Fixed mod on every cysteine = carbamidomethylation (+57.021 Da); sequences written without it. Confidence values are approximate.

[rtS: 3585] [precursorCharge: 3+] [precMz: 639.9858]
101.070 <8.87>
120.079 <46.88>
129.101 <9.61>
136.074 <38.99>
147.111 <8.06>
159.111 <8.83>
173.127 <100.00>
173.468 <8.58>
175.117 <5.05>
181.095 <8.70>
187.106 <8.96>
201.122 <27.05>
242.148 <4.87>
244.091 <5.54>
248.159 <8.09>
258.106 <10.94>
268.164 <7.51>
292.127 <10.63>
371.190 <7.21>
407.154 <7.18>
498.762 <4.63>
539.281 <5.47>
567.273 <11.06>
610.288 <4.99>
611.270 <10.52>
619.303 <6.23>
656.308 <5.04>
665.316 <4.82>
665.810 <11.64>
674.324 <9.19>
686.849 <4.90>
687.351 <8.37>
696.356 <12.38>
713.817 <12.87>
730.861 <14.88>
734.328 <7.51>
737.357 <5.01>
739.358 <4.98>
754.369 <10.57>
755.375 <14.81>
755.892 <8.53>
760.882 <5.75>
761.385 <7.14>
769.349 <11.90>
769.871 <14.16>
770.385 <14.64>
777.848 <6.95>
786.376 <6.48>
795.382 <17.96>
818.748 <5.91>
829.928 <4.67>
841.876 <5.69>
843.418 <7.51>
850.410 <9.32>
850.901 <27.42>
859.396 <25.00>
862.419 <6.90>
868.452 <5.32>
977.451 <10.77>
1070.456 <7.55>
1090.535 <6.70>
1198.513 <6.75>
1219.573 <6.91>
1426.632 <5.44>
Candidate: SLQEIQELDKDDESLR
Match confidence: confident, 99%
Also possible: nothing close
Modifications: none
Precursor error: +1.5 ppm
Share of listed intensity explained: 40%
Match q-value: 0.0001
From protein: Rho GDP-dissociation inhibitor 1 (ROHU_012273, A0A498LI33)
Species: Labeo rohita
Neutral mass: 1916.936 Da
Fragment ions: a(2) = 173.127; y(14)-NH3++ = 850.901; b(2) = 201.122; y(13)++ = 795.382; y(12)++ = 730.861; y(11)-NH3++ = 665.810; y(8) = 977.451; y(14)-H2O++ = 850.410; y(11)++ = 674.324; imm(Q) = 101.070; y(6) = 734.328; internal LQE = 371.190; y(10) = 1219.573; y(7) = 862.419; y(9) = 1090.535; y(13)-H2O++ = 786.376; y(5) = 619.303; y(1) = 175.117; y(10)++ = 610.288; y(11)-H2O++ = 665.316
Probable second peptide in the scan: SLYQDIQDDTKGDYEK (3+, m/z 639.96): y(1) = 147.111; y(6) = 739.358; y(9) = 1070.456; y(10) = 1198.513; y(12) = 1426.632

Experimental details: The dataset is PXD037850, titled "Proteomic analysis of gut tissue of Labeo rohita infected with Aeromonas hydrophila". This one is from Labeo rohita. Recorded for this sample: material: intestine tissue; treatment: vehicle (PBS injection); time: 48 hours post infection. The peptides result from digestion with trypsin. Setup: Orbitrap Fusion, HCD.